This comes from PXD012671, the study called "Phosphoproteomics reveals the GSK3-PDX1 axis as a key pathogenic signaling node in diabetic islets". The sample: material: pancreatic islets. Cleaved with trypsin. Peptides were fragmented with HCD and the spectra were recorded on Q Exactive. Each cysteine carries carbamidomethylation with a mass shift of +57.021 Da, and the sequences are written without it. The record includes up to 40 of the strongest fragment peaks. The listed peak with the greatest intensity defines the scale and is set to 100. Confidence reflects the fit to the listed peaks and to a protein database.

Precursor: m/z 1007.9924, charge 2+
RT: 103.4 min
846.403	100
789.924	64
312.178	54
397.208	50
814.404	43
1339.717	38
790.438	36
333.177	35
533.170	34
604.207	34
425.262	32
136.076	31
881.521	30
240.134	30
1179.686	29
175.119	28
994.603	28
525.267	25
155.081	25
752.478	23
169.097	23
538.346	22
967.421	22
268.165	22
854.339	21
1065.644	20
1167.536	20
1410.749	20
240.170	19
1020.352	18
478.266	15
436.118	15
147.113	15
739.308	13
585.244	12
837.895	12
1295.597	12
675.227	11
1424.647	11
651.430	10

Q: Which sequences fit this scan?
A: [Gln->pyro-Glu]-QVIPGLEQSLLDM[Oxidation]CVGEK
ID confidence: confident

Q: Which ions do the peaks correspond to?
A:
m/z 147.113: y1
m/z 268.165: internal IPG
m/z 333.177: y3
m/z 397.208: internal PGLE
m/z 478.266: b5
m/z 525.267: internal PGLEQ
m/z 739.308: y6
m/z 814.404: y15-CH4SO^2
m/z 837.895: y15-NH3^2
m/z 846.403: y15^2
m/z 854.339: y7
m/z 967.421: y8
m/z 1167.536: y10
m/z 1295.597: y11
m/z 1424.647: y12